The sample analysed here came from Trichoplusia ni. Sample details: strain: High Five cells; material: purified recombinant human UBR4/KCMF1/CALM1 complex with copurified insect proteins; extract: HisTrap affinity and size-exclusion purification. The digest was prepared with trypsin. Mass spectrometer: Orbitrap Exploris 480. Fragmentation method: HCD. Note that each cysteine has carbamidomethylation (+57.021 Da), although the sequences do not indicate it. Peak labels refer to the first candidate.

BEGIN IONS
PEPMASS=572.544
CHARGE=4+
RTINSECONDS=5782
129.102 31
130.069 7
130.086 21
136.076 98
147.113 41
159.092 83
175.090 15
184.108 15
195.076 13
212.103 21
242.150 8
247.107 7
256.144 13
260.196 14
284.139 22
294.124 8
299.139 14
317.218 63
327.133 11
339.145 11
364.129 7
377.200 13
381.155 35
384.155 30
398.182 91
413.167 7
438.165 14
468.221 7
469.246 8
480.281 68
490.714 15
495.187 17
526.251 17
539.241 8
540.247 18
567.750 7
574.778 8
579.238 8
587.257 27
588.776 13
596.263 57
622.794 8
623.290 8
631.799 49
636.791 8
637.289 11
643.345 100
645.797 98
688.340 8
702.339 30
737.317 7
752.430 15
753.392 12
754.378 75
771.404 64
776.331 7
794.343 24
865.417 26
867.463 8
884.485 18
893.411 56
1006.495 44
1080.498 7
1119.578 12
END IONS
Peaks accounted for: 147.113 y1 +K, 260.196 y2 +L, 317.218 y3 +G, 480.281 y4 +Y, 643.345 y5 +Y, 771.404 y6 +Q, 884.485 y7 +L, 212.103 b2 +NP, 398.182 b3 +W, 567.750 b10(2+), 596.263 b11(2+) +G, 645.797 b12(2+) +V, 702.339 b13(2+) +L, 129.102 y1-H2O, 130.086 y1-NH3, 754.378 y6-NH3, 867.463 y7-NH3, 195.076 b2-NH3, 381.155 b3-NH3, 587.257 b11-H2O(2+), 636.791 b12-H2O(2+), 637.289 b12-NH3(2+), 184.108 a2, 242.150 internal-LQ, 256.144 internal-PW-CO, 284.139 internal-PW, 299.139 internal-YY-CO, 327.133 internal-YY, 384.155 internal-YYG, 136.076 imm. Y, 159.092 imm. W
Assignment: NPWPNVDSHSGVLLQYYGLK (confident, 99%)
Modified residues: none
Theoretical neutral mass: 2286.1433 Da
Intensity explained: 71%
Backbone bonds with an ion: 12 of 19
Protein's organism: Trichoplusia ni
Neutral mass: 2286.147 Da